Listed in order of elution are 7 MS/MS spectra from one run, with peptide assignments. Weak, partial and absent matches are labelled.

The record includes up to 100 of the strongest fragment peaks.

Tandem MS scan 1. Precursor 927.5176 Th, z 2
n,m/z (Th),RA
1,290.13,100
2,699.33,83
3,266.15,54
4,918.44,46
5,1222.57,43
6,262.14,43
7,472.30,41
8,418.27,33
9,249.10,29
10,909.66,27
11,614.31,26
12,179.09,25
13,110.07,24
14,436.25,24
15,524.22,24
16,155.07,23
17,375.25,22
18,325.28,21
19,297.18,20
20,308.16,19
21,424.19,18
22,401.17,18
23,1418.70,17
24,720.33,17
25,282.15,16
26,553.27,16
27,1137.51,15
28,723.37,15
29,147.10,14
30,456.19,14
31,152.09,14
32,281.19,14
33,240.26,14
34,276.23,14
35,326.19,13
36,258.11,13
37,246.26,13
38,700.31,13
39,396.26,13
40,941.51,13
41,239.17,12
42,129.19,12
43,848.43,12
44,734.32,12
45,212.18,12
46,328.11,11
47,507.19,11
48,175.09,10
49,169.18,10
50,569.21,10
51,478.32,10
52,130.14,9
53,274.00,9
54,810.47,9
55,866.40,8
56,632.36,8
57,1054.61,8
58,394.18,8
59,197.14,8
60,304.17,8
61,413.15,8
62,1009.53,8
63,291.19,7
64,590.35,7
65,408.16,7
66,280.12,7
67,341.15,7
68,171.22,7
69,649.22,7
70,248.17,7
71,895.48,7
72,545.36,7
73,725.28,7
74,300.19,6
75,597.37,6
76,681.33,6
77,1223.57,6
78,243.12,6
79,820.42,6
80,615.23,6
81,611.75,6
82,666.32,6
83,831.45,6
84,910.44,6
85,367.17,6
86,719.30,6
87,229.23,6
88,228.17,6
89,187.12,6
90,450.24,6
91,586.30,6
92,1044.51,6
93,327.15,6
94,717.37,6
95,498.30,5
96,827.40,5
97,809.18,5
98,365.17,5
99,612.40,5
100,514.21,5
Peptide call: [+42.0106]-HQKPVPALNQPGGIVEK - 70%; else HQK[+42.0106]PVPALNQPGGIVEK - 5%
Observed mass: 1853.021 Da
Interpreted peaks under the best match:
imm. H: 110.07
y1: 147.10
a1: 152.09
y2-H2O: 258.11
y2: 276.23
a2: 280.12
b2-H2O: 290.13
b2: 308.16
y3: 375.25
a3: 408.16
b3-H2O: 418.27
b3: 436.25
y5: 545.36
y12²⁺: 611.75
b5-H2O: 614.31
b5: 632.36
y7-H2O: 681.33
y7: 699.33
y7 M+1: 700.31
y8: 827.40
b8-H2O: 895.48
precursor-H2O²⁺: 918.44
y9: 941.51
b9-H2O: 1009.53
y10: 1054.61
b10-H2O: 1137.51
y12: 1222.57
y12 M+1: 1223.57
y14: 1418.70

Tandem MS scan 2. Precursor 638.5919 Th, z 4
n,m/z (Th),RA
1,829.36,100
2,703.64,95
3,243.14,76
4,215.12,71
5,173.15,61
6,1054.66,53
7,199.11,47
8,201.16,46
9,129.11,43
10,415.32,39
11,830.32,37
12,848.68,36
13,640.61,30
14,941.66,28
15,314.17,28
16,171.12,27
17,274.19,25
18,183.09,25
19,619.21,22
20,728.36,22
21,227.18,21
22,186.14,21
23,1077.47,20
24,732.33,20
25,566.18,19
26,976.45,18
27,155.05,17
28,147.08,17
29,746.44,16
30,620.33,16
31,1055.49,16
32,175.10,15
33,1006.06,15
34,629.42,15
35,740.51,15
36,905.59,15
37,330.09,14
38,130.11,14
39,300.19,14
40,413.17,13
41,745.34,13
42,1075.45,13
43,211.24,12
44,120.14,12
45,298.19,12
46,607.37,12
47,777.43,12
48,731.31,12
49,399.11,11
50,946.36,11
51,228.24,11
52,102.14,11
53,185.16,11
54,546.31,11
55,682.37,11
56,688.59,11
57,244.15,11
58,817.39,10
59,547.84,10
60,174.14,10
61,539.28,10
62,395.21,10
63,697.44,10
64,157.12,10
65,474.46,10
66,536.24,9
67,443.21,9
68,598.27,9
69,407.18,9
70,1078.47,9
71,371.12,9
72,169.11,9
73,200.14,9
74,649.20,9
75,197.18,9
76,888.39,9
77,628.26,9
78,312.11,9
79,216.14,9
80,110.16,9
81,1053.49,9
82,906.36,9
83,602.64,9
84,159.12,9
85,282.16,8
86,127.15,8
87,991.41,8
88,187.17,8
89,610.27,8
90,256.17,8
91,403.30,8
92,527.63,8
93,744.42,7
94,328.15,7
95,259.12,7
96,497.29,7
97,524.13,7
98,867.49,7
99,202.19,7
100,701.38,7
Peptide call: LEAEPEADLRPTLTGKPLSEEVR at M+1 - 99%
Mods: none; Observed mass: 2550.338 Da (M+1 peak); Order not fixed by the main ion series: L1-E2, A7-D8, L9-K16, S19-E20
Interpreted peaks:
y1-H2O: 157.12
y1: 175.10
a2: 215.12
b2: 243.14
y2-H2O: 256.17
y2: 274.19
b3: 314.17
y3: 403.30
y7²⁺: 415.32
b4: 443.21
y5: 619.21
y19³⁺: 703.64
y6: 732.33
y7: 829.36
y7 M+1: 830.32
y15²⁺: 848.68
y17²⁺: 941.66
y18²⁺: 1006.06
y19²⁺: 1054.66

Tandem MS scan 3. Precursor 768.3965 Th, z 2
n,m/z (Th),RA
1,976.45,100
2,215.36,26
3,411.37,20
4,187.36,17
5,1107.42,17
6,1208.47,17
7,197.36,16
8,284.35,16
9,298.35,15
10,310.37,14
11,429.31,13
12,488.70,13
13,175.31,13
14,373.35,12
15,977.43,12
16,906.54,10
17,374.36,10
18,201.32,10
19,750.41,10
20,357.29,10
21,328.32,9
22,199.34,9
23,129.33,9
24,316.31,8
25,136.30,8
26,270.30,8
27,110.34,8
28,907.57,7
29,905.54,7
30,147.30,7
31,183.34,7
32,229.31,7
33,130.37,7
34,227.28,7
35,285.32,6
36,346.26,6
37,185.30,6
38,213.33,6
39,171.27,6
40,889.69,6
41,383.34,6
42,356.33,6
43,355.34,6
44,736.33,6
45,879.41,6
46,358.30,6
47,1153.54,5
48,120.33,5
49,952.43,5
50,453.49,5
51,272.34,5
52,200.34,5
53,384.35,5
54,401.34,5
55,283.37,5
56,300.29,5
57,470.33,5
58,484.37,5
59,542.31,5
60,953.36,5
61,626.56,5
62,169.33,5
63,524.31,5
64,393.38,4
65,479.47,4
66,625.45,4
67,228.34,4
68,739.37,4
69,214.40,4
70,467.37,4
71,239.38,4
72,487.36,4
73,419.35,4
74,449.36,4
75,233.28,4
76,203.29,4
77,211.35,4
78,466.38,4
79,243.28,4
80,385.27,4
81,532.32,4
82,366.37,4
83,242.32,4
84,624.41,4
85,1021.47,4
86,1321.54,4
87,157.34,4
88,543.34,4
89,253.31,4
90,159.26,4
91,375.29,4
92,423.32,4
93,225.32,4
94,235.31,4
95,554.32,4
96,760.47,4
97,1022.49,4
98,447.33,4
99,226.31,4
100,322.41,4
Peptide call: LTLTMPETMSIE[+14.0157]R - 45%; else LTLTMPE[+14.0157]TMSIER - 40%
Observed mass: 1534.778 Da
Interpreted peaks under the best match:
y1: 175.31
a2: 187.36
b2-H2O: 197.36
b2: 215.36
b3-H2O: 310.37
b3: 328.32
a4: 401.34
b4-H2O: 411.37
b4: 429.31
y8²⁺: 488.70
a5: 532.32
b5-H2O: 542.31
y6: 750.41
y7: 879.41
y8: 976.45
y8 M+1: 977.43
y9: 1107.42
y10: 1208.47

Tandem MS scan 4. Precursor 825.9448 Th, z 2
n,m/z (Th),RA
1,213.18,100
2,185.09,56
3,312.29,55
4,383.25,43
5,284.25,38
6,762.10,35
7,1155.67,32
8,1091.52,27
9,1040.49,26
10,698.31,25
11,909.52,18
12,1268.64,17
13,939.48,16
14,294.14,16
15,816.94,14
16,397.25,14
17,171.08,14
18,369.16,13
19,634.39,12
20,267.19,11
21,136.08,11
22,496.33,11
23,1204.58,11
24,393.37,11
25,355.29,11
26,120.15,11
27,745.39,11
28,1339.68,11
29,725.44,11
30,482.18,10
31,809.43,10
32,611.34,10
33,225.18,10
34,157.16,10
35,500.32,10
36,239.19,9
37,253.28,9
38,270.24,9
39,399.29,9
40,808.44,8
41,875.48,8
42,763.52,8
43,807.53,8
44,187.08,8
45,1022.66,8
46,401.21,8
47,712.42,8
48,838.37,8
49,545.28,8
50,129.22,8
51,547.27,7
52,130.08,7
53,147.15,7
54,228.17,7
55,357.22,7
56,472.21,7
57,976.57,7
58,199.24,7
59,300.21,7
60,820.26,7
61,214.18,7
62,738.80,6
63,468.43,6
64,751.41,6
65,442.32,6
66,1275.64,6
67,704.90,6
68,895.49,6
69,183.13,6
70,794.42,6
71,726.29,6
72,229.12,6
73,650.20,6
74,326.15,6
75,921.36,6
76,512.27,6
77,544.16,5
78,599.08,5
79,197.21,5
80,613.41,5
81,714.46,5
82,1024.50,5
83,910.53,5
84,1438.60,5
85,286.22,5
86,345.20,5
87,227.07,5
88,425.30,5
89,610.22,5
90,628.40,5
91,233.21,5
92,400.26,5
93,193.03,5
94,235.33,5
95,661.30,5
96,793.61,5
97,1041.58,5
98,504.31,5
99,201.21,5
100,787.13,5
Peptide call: VLVAIDTLQSW[+31.9898]VM[+15.9949]K - 85%
Mods: dioxidation on W11 and oxidation on M13; Error: +3.1 ppm; Observed mass: 1649.875 Da; Order not fixed by the main ion series: V1-L2, L8-Q9, S10-W11
Interpreted peaks:
y1: 147.15
a2: 185.09
b2: 213.18
a3: 284.25
y2: 294.14
b3: 312.29
a4: 355.29
b4: 383.25
y3: 393.37
a5: 468.43
b5: 496.33
y4 or b6: 611.34
y5: 698.31
b7: 712.42
b8-H2O: 807.53
y6-H2O or b8-NH3: 808.44
y6-NH3: 809.43
precursor-H2O²⁺: 816.94
y7-H2O: 921.36
y7: 939.48
b10-H2O: 1022.66
y8: 1040.49
y8 M+1: 1041.58
y9: 1155.67
y10: 1268.64
y11: 1339.68

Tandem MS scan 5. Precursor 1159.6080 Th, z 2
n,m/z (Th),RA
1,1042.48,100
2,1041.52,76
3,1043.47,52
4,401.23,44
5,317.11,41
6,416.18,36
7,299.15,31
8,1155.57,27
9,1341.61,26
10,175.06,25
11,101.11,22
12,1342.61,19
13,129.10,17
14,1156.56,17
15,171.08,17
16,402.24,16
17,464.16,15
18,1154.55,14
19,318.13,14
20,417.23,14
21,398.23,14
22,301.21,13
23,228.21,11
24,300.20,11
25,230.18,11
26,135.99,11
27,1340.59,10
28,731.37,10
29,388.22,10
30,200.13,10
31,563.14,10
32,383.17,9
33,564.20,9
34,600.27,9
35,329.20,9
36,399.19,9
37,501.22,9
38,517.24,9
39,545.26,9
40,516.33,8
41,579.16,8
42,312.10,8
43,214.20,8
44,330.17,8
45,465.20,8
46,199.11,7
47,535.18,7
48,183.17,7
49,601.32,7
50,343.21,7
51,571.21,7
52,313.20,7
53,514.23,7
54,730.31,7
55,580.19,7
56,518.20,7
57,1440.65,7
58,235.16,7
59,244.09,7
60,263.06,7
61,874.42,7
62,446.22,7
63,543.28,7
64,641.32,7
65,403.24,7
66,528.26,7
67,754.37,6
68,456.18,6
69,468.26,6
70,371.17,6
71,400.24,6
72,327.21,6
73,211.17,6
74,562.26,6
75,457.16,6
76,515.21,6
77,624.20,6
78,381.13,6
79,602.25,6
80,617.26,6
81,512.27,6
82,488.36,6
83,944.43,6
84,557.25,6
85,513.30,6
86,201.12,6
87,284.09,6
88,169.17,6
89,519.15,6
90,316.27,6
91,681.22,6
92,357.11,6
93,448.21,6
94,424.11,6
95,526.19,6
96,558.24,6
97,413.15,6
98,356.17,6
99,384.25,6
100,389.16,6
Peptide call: STQVYGQDVWLPAE[+14.0157]TLDLIR - 85%
Mods: methylation on E14; Error: +2.6 ppm; Observed mass: 2317.201 Da; Order not fixed by the main ion series: S1-Q3, G6-V9, A13-E14, T15-L16
Interpreted peaks:
imm. Y: 135.99
b2-H2O: 171.08
y1: 175.06
b3-H2O: 299.15
b3: 317.11
y3-H2O: 383.17
a4: 388.22
b4-H2O: 398.23
y3: 401.23
y3 M+1: 402.24
b4: 416.18
b4 M+1: 417.23
y4: 516.33
b5-NH3: 562.26
b5: 579.16
y6: 730.31
y8: 944.43
y9: 1041.52
y10: 1154.55
y11: 1340.59

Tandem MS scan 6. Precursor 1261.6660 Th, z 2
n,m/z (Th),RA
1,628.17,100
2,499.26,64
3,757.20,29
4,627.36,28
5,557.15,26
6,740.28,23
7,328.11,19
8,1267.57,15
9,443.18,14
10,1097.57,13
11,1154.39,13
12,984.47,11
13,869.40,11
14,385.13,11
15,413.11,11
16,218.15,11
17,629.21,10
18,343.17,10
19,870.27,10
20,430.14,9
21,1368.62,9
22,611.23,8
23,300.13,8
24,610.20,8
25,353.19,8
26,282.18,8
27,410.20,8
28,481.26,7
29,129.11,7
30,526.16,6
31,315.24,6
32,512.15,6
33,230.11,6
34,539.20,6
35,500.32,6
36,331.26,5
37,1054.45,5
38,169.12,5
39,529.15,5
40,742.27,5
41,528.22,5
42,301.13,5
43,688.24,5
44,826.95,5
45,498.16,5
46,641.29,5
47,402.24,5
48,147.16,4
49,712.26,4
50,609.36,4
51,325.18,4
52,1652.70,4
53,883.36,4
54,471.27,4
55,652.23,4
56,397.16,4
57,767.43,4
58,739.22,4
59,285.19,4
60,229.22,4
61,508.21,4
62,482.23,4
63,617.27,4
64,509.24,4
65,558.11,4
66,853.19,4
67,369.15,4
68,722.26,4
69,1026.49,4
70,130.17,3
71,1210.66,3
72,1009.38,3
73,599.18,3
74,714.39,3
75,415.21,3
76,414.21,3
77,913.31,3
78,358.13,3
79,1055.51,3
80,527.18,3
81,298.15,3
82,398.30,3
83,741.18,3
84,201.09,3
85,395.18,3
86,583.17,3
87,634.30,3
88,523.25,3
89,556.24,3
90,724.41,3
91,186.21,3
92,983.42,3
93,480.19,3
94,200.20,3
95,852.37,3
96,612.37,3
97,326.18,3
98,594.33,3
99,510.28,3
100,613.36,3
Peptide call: C[+39.9949]AIDNAELGNLTGLLDEIKPAIAK - 70%
Observed mass: 2521.317 Da
Interpreted peaks:
y1-H2O: 129.11
y1: 147.16
y2-NH3: 201.09
y2: 218.15
a3: 300.13
b3: 328.11
y3: 331.26
y4-NH3: 385.13
y4: 402.24
b4: 443.18
y5-H2O: 481.26
y5: 499.26
y5 M+1: 500.32
a5: 529.15
b5-H2O: 539.20
b5: 557.15
b5 M+1: 558.11
y6-H2O: 609.36
b6-H2O: 610.20
b6-NH3: 611.23
b6-NH3 M+1: 612.37
y6: 627.36
b6: 628.17
b6 M+1: 629.21
y12²⁺: 634.30
b7-H2O: 739.22
y7 or b7-NH3: 740.28
b7: 757.20
y16²⁺: 826.95
b8-NH3: 853.19
y8: 869.40
b8: 870.27
y9: 984.47
y10: 1097.57
b11: 1154.39
y11: 1210.66
y12: 1267.57
y13: 1368.62

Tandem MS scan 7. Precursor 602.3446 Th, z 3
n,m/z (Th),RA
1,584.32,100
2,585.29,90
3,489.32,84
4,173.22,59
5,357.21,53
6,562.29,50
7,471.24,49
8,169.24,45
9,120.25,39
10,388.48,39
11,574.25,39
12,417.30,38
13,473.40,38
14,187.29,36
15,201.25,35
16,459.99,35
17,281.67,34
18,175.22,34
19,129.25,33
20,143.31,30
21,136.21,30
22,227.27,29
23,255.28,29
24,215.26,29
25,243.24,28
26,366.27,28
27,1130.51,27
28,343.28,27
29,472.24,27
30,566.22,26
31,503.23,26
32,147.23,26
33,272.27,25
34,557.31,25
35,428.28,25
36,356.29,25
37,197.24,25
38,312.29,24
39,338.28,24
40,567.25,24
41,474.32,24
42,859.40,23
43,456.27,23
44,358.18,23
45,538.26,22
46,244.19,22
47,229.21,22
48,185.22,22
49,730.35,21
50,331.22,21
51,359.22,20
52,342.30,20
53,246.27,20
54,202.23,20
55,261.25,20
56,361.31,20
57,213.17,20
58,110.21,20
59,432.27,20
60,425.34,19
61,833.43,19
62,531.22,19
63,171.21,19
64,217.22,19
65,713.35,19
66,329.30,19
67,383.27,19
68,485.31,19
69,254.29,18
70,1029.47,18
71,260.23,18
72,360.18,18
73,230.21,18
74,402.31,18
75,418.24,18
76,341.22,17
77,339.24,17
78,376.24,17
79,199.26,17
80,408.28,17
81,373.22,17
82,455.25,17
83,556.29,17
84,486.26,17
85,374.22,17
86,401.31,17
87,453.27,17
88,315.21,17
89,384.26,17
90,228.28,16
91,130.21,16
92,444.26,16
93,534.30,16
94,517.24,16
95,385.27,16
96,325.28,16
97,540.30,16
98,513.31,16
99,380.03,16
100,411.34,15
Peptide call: PVDLHITGLEQLGATIK - 99%
Mods: none; Error: +1.4 ppm; Observed mass: 1804.012 Da; Order not fixed by the main ion series: P1-V2, Q11-L12
Interpreted peaks:
imm. H: 110.21
y1-H2O: 129.25
y1: 147.23
a2: 169.24
b2: 197.24
y2: 260.23
b5²⁺: 281.67
b3: 312.29
b6²⁺: 338.28
y3-H2O: 343.28
y3: 361.31
b8²⁺: 417.30
b4: 425.34
y4: 432.27
y5: 489.32
b10²⁺: 538.26
b5: 562.29
y7: 730.35
b8: 833.43
y8: 859.40
y10: 1029.47
y11: 1130.51

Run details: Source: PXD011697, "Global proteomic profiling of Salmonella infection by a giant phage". Sample source (organism): Salmonella phage SPN3US. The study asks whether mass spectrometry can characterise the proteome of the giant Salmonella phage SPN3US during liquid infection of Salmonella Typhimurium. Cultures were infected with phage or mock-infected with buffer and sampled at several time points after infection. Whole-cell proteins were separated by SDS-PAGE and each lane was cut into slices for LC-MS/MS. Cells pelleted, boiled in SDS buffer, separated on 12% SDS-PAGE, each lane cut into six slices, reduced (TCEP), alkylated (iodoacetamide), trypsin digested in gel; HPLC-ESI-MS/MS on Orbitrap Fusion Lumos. Sample conditions: material: cells; medium: M9CA medium with glucose. Peptides were generated by digestion with trypsin. Note that the instrument was Orbitrap Fusion Lumos. Fragments were measured at unit resolution, so match them within 0.5 m/z.